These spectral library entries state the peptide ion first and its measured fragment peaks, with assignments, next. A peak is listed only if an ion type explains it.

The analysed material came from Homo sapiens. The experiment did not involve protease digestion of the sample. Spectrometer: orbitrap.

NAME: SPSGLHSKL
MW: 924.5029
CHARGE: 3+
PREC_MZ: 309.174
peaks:
70.0658   999 = imm(P)
84.0814   114 = imm(K-NH3)
86.0971   531 = imm(L/I)
110.0715   197 = imm(H)
132.1019   88 = y(1)
157.0968   226 = a(2)
185.0914   75 = b(2)
198.1239   14 = int SK-H2O
216.1338   71 = int SK
224.1026   13 = int PSG-H2O
242.1125   16 = int PSG
260.1957   16 = y(2)
290.1525   19 = b(6)^2
327.7003   46 = y(6)^2
335.1844   32 = int HSK-H2O
347.2271   85 = y(3)
353.1924   52 = int HSK
362.2109   30 = y(7)-H2O^2
362.7068   57 = y(7)-NH3^2
395.2012   78 = int SGLH
410.7350   14 = y(8)-H2O^2
419.7441   55 = y(8)^2
466.2803   34 = y(4)-H2O
484.2858   169 = y(4)
654.3925   34 = y(6)
723.4159   14 = y(7)-H2O
741.4250   394 = y(7)
838.4766   322 = y(8)
925.5067   81 = precursor
Confidence: 0.99

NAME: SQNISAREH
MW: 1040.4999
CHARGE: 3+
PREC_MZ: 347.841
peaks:
84.0448   113 = imm(E-H2O)
86.0969   669 = imm(L/I)
87.0556   37 = imm(N)
102.0546   53 = imm(E)
110.0714   190 = imm(H)
156.0766   177 = y(1)
199.0708   38 = b(2)-NH3
216.0981   106 = b(2)
315.1774   29 = int SAR
356.6893   45 = y(6)^2
441.2189   55 = y(3)
512.2551   160 = y(4)
581.2723   44 = y(5)-H2O
599.2878   999 = y(5)
712.3676   59 = y(6)
937.4437   145 = y(8)-NH3
Confidence: 0.99

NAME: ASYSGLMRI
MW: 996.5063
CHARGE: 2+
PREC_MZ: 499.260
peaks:
86.0969   539 = imm(L/I)
131.0813   121 = a(2)
132.1017   17 = y(1)
136.0757   999 = imm(Y)
159.0762   140 = b(2)
223.1074   210 = int SY-CO
251.1027   110 = int SY
258.1461   13 = int SGL
288.2027   18 = y(2)
419.2424   77 = y(3)
454.7359   13 = y(8)-H2O^2
458.2517   16 = int GLMR
532.3257   56 = y(4)
589.3479   517 = y(5)
676.3801   823 = y(6)
839.4436   286 = y(7)
926.4744   74 = y(8)
Confidence: 0.99

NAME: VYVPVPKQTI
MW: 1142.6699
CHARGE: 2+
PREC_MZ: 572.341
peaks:
84.0430   82 = imm(Q-NH3)
84.0814   156 = imm(K-NH3)
86.0971   999 = imm(L/I)
101.0712   82 = imm(Q)
132.1018   51 = y(1)
136.0755   739 = imm(Y)
215.1387   33 = y(2)-H2O
235.1435   436 = a(2)
263.1386   638 = b(2)
354.2129   72 = int PKQ
361.2073   55 = y(3)
391.7412   42 = y(7)^2
455.2595   56 = int PKQT
489.3025   36 = y(4)
568.3436   69 = y(5)-H2O
586.3552   643 = y(5)
782.4757   188 = y(7)
783.4695   61 = b(7)
Confidence: 0.99